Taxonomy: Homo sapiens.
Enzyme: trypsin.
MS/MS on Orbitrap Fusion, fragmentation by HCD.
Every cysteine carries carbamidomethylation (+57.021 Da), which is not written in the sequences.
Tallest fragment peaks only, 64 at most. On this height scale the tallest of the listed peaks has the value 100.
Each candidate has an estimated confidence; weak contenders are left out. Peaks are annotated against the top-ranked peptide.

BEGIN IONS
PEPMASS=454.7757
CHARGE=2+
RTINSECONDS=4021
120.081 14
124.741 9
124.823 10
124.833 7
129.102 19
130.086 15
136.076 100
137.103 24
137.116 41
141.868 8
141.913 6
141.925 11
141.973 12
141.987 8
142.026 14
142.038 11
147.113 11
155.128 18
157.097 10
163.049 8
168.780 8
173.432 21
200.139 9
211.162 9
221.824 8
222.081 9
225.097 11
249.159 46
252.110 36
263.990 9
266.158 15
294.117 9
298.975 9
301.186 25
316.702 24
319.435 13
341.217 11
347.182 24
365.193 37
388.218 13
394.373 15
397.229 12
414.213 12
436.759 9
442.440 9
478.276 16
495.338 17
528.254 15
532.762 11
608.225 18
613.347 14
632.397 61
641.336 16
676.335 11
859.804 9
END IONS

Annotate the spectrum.
136.076 [imm. Y] | 137.116 [y1-H2O] | 155.128 [y1] | 249.159 [a2] | 316.702 [y5 2+] | 341.217 [int NLL] | 365.193 [int IHN] | 414.213 [b3] | 478.276 [int IHNL] | 495.338 [y4] | 528.254 [b4] | 613.347 [a5] | 632.397 [y5] | 641.336 [b5]

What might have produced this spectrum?
#1 YIHNLLK[Label:13C(6)15N(2)]: confident

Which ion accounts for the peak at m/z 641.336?
The identity of the m/z 641.336 peak is b5: the first 5 residues (YIHNL), charge 1+.

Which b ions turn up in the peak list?
b3, b4 and b5.

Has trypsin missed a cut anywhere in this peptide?
No missed cleavages.